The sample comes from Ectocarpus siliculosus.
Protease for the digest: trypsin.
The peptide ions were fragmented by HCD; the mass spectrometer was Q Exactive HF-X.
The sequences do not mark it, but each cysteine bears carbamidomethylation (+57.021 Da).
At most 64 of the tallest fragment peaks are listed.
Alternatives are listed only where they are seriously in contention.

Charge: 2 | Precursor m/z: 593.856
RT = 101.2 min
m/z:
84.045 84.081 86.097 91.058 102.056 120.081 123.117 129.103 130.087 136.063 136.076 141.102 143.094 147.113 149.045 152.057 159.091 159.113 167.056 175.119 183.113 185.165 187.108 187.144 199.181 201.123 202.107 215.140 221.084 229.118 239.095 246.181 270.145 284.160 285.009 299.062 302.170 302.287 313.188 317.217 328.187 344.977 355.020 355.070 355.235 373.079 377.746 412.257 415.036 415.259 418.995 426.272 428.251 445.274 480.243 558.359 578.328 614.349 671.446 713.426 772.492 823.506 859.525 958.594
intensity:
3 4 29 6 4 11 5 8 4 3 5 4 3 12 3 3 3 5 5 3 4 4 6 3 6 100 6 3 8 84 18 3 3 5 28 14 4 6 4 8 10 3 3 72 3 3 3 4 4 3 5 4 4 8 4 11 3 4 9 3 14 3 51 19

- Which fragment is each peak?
  147.113 -> y1 +K, 246.181 -> y2 +V, 317.217 -> y3 +A, 445.274 -> y4 +Q, 558.359 -> y5 +L, 671.446 -> y6 +L, 772.492 -> y7 +T, 859.525 -> y8 +S, 958.594 -> y9 +V, 229.118 -> b2 +DL, 328.187 -> b3 +V, 129.103 -> y1-18, 130.087 -> y1-17, 428.251 -> y4-17, 377.746 -> y7-18^2, 201.123 -> a2, 159.113 -> VS-28 internal, 187.108 -> VS internal, 187.144 -> TL-28 internal, 215.140 -> TL internal, 284.160 -> STL-18 internal, 302.170 -> STL internal, 313.188 -> LQA internal, 355.235 -> LLQ internal, 412.257 -> LQAV internal, 415.259 -> STLL internal, 426.272 -> LLQA internal, 84.045 -> Q-17 immonium, 84.081 -> K-17 immonium, 86.097 -> L/I immonium

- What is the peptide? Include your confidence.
  DLVSTLLQAVK (confidence 0.99)

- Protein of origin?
  N/a (CDPK:5, D8LE50), residues 431 to 441.